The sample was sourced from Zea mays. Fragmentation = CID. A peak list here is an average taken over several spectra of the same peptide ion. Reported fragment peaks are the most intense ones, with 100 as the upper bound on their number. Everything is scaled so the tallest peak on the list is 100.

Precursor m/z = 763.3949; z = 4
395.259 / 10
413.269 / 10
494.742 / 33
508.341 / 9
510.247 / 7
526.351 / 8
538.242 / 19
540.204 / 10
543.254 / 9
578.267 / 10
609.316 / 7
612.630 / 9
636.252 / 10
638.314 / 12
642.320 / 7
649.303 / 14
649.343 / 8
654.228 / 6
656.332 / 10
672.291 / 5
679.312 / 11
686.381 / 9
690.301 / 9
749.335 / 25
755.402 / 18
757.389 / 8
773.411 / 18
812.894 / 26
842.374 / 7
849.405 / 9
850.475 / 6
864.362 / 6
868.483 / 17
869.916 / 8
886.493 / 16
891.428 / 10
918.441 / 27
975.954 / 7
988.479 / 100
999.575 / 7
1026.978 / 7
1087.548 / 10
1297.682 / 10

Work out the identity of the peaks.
[(578.267, "y4"), (649.303, "y5 +A"), (891.428, "y7 +EI"), (988.479, "y8 +P"), (494.742, "y8^2"), (1087.548, "y9 +V"), (1297.682, "y11 +PL"), (649.343, "y11^2"), (812.894, "y14^2 +PDD"), (869.916, "y15^2 +N"), (918.441, "y16^2 +P"), (612.630, "y16^3"), (975.954, "y17^2 +D"), (413.269, "b4"), (526.351, "b5 +I"), (686.381, "b6 +C(cam)"), (773.411, "b7 +S"), (886.493, "b8 +L"), (999.575, "b9 +L"), (395.259, "b4-18"), (508.341, "b5-18"), (755.402, "b7-18"), (868.483, "b8-18"), (538.242, "int PDDPL"), (636.252, "int PNPDDP"), (679.312, "int PEIAHM")]

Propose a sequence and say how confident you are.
{"VLLSIC(cam)SLLTDPNPDDPLVPEIAHMYK": "99%"}

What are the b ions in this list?
b4, b5, b6, b7, b8 and b9.

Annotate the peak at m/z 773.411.
The annotation at m/z 773.411 is b7, which stands for the first 7 residues (VLLSICS), charge 1+.

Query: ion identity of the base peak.
The peak at m/z 988.479 belongs to y8, i.e. the last 8 residues (PEIAHMYK), charge 1+.

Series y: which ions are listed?
y4, y5, y7, y8, y9, y11, y14, y15, y16 and y17.